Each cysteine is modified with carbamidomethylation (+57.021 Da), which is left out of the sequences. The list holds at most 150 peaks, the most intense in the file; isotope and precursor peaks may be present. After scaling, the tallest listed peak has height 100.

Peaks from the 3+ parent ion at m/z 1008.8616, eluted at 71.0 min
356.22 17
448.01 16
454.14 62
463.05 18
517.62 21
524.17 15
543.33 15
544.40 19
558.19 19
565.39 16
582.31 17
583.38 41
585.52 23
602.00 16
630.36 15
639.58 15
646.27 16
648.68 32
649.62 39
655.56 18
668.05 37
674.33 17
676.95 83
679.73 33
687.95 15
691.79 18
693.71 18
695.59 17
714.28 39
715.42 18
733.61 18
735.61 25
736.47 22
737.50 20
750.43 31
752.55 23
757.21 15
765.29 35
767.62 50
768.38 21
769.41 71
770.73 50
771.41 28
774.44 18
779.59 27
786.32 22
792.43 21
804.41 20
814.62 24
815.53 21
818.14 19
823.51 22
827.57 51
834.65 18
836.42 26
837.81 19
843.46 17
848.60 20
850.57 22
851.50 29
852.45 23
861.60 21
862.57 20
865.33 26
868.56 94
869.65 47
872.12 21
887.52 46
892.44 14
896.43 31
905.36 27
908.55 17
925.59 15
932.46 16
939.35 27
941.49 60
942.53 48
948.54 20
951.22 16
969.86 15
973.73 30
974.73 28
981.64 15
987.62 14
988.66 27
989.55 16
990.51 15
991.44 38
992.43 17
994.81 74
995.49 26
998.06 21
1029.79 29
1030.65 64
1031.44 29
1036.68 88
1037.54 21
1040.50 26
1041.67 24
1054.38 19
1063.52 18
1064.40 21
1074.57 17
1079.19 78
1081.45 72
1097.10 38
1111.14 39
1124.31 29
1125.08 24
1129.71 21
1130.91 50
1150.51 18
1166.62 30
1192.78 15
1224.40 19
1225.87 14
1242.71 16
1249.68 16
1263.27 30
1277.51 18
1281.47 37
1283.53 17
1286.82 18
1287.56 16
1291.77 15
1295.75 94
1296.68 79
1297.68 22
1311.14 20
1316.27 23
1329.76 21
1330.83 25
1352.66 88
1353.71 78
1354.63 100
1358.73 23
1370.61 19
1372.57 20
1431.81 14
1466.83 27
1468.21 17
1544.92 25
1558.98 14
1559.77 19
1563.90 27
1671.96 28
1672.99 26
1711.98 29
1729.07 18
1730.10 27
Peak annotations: y4 at 583.38; y5 +M at 714.28; y6 +I at 827.57; y7 +N[+0.9840] at 942.53; y11 at 1296.68; y12 +G at 1353.71; y13 +L at 1466.83; y16 2+ +GTA at 848.60; y20 2+ at 1030.65; y21 2+ +P at 1079.19; y22 2+ +T at 1129.71; b8 at 767.62; b9 +T at 868.56; b11 +PA at 1036.68; b14 +PPV at 1329.76; b17 +GTA at 1558.98; b18 +L at 1671.96; b19 +G at 1729.07; b19 2+ at 865.33; b9-H2O at 850.57; y5 M+1 at 715.42; b9 M+1 at 869.65; b11 M+1 at 1037.54; y11 M+1 at 1297.68; b18 M+1 at 1672.99
Best hit: IVLNAGQATPAPPVGTALGPTGVN[+0.9840]IMEFCK
Estimated confidence: 0.80
Neutral mass: 3023.563 Da

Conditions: The sample originates from Cutibacterium granulosum DSM 20700. The protease used was trypsin. Instrument = Orbitrap Fusion Lumos; fragmentation = CID. The fragment scans are low resolution (about ±0.5 m/z).